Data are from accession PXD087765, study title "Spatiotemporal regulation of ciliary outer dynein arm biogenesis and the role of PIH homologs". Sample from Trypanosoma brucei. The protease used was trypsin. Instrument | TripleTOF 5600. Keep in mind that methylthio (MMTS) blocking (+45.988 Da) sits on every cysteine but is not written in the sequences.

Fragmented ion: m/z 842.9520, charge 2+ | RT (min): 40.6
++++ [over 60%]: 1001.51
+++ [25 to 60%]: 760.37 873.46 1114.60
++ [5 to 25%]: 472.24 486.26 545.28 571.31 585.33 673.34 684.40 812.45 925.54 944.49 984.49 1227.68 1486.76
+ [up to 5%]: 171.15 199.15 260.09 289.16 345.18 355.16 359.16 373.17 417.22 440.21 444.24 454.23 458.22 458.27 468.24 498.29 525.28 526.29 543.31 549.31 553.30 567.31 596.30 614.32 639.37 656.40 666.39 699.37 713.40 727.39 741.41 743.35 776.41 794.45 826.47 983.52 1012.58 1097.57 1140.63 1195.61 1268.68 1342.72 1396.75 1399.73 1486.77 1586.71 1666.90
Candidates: {"VVSGDLLGALSQQQNR": "99%"}
Modified residues: none | Theoretical neutral mass: 1683.8904 Da | Precursor mass error: -0.6 ppm | Cleavages seen: 13 of 15 | Source protein: C3H1-type domain-containing protein (Tb07.13M20.790, Q57Y78) | Residues: 447-462 | Measured neutral mass: 1683.889 Da
Ions assigned:
- y2, 289.16
- y3, 417.22
- y4, 545.28
- y5, 673.34
- y6, 760.37
- y7, 873.46
- y8, 944.49
- y9, 1001.51
- y10, 1114.60
- y11, 1227.68
- y12, 1342.72
- y13, 1399.73
- y14, 1486.76
- b2, 199.15
- b5, 458.22
- b6, 571.31
- b7, 684.40
- b8, 741.41
- b9, 812.45
- b10, 925.54
- b11, 1012.58
- b12, 1140.63
- b13, 1268.68
- b14, 1396.75
- y6-NH3, 743.35
- y9-NH3, 984.49
- y10-NH3, 1097.57
- b5-H2O, 440.21
- b6-H2O, 553.30
- b7-H2O, 666.39
- b9-H2O, 794.45
- a2, 171.15
- a6, 543.31
- a7, 656.40
- internal SGD, 260.09
- internal VSGD, 359.16
- internal SGDL, 373.17